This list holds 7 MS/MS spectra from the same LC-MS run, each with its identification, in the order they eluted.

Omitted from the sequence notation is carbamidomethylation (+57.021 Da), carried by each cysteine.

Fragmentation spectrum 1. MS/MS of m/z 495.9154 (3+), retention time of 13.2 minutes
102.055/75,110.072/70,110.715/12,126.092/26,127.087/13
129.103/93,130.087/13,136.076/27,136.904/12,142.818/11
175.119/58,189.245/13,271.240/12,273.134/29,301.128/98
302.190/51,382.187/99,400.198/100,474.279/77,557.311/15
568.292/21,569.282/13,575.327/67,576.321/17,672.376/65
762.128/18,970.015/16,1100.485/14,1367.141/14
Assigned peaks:
* 175.12 = y1
* 474.28 = y5
* 575.33 = y6
* 672.38 = y7
* 301.13 = b2
* 400.20 = b3
* 568.29 = b5
* 557.31 = y6-H2O
* 382.19 = b3-H2O
* 273.13 = a2
* 102.06 = immonium E
* 110.07 = immonium H
* 136.08 = immonium Y
Plausible peptides:
1. HYVPAEDPTGGGKR selected as M+2 (prob. 0.99)

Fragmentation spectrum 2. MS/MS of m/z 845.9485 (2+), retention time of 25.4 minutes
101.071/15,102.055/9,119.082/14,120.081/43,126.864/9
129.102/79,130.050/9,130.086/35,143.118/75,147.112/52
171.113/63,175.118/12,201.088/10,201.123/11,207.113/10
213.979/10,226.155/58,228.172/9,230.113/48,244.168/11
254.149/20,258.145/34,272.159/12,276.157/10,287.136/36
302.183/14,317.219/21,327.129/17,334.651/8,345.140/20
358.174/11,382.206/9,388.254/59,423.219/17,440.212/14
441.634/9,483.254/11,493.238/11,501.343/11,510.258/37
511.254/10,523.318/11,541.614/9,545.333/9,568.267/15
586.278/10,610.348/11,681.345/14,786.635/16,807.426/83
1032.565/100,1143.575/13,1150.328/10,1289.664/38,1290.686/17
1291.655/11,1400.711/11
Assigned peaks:
* 147.11 = y1
* 276.16 = y2
* 423.22 = y3
* 510.26 = y4
* 807.43 = y7
* 1032.57 = y9
* 1289.66 = y12
* 171.11 = b2
* 272.16 = b3
* 129.10 = y1-H2O
* 130.09 = y1-NH3
* 258.15 = y2-H2O
* 493.24 = y4-NH3
* 1400.71 = y13-NH3
* 254.15 = b3-H2O
* 382.21 = b4-H2O
* 440.21 = b5-NH3
* 511.25 = b6-NH3
* 143.12 = a2
* 244.17 = a3
* 201.09 = internal AE
* 201.12 = internal VT
* 226.16 = internal PK
* 230.11 = internal TQ
* 287.14 = internal TQG
* 523.32 = internal PKPTV
* 101.07 = immonium Q
* 102.06 = immonium E
* 120.08 = immonium F
Plausible peptides:
1. AVTQGAEPKPTVSFEK selected as M+2 (prob. 0.99)

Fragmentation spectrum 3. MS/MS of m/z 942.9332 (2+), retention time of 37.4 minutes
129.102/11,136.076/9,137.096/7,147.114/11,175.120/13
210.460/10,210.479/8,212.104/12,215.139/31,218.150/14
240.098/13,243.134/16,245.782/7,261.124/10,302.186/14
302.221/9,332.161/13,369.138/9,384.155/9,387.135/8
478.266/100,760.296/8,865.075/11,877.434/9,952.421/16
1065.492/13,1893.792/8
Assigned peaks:
* 147.11 = y1
* 218.15 = y2
* 478.27 = y4
* 952.42 = y8
* 1065.49 = y9
* 243.13 = b2
* 129.10 = y1-H2O
* 215.14 = a2
* 261.12 = internal PY
* 332.16 = internal PYA
* 136.08 = immonium Y
Plausible peptides:
1. IEEQM(+15.99)ATLEETDPYAK selected as M+1 (prob. 0.90)

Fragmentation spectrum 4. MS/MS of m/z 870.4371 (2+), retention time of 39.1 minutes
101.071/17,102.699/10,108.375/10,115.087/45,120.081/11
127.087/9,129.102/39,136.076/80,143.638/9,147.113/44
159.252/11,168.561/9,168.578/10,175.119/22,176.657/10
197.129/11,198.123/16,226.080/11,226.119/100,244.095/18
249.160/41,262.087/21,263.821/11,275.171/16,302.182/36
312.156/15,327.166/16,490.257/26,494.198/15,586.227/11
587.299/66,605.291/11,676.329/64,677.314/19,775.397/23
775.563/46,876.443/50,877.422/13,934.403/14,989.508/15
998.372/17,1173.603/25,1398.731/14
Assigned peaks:
* 147.11 = y1
* 275.17 = y3
* 490.26 = y5
* 605.29 = y6
* 676.33 = y7
* 775.40 = y8
* 876.44 = y9
* 989.51 = y10
* 129.10 = y1-H2O
* 1398.73 = y14-CH4SO
* 249.16 = a2
* 327.17 = internal PQT
* 101.07 = immonium Q
* 136.08 = immonium Y
Plausible peptides:
1. IYPQTM(+15.99)LTVADNTGAK selected as M+1 (prob. 0.98)

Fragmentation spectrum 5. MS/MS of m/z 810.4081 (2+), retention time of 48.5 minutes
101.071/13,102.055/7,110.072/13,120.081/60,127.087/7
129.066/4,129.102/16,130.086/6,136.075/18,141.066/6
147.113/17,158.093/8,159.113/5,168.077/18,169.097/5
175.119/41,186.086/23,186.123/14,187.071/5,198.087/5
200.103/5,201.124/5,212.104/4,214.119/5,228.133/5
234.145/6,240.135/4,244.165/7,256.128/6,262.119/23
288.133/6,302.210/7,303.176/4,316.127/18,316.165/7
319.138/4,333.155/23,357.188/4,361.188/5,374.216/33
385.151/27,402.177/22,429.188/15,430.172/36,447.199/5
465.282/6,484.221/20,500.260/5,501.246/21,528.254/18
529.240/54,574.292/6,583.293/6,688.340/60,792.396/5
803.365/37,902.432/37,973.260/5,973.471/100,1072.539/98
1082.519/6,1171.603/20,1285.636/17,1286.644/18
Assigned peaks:
* 175.12 = y1
* 303.18 = y3
* 374.22 = y4
* 574.29 = y6
* 688.34 = y7
* 803.37 = y8
* 902.43 = y9
* 973.47 = y10
* 1072.54 = y11
* 1171.60 = y12
* 1285.64 = y13
* 186.09 = b2
* 333.16 = b3
* 447.20 = b4
* 357.19 = y4-NH3
* 168.08 = b2-H2O
* 316.13 = b3-NH3
* 429.19 = b4-H2O
* 430.17 = b4-NH3
* 528.25 = b5-H2O
* 529.24 = b5-NH3
* 101.07 = a1
* 158.09 = a2
* 129.07 = internal AG
* 186.12 = internal NV-CO
* 200.10 = internal AGA
* 214.12 = internal NV
* 262.12 = internal FN
* 319.14 = internal GFN
* 361.19 = internal FNV
* 102.06 = immonium E
* 120.08 = immonium F
* 1286.64 = y13+i
Plausible peptides:
1. QGFNVVAVDNAEAGAR selected as M+2 (prob. 0.99)

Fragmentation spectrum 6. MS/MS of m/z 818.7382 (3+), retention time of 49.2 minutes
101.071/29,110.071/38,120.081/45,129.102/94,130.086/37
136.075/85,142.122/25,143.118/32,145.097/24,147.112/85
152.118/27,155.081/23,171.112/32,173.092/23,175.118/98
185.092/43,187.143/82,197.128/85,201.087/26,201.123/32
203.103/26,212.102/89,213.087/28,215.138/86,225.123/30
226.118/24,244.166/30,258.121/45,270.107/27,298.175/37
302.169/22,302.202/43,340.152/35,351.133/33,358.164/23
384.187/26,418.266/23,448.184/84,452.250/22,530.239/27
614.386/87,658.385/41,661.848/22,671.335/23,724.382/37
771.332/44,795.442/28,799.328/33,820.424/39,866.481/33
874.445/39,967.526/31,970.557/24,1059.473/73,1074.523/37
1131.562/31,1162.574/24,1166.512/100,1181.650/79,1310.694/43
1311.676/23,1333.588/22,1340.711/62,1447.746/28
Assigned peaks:
* 175.12 = y1
* 658.39 = y6
* 795.44 = y7
* 866.48 = y8
* 967.53 = y9
* 1181.65 = y11
* 1310.69 = y12
* 1447.75 = y13
* 724.38 = y13(2+)
* 215.14 = b2
* 197.13 = b2-H2O
* 298.18 = b3-H2O
* 187.14 = a2
* 110.07 = immonium H
Plausible peptides:
1. ITTADTSDAEHETLTAHAEAVLR selected as M+2 (prob. 0.90)

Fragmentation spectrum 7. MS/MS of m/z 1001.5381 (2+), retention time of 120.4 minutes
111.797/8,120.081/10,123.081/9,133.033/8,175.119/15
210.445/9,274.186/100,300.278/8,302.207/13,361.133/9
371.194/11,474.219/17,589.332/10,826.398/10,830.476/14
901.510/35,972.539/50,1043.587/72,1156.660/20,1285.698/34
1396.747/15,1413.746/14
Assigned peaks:
* 175.12 = y1
* 274.19 = y2
* 589.33 = y5
* 830.48 = y8
* 901.51 = y9
* 972.54 = y10
* 1043.59 = y11
* 1156.66 = y12
* 1285.70 = y13
* 1413.75 = y14
* 474.22 = b5
* 1396.75 = y14-NH3
* 826.40 = b8-H2O
* 361.13 = internal GTSD
* 371.19 = internal LQE
Plausible peptides:
1. LGTSDLQELAAAAAVISDVR selected as M+2 (prob. 0.99)

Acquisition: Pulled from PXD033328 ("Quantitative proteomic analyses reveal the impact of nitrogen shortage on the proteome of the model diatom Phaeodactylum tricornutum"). The sample originates from Phaeodactylum tricornutum. Sample conditions: strain: Pt1 CCMP2561; material: cells; time: 7 days. The peptides result from digestion with trypsin. Precursors were fragmented using HCD; instrument: Q Exactive HF.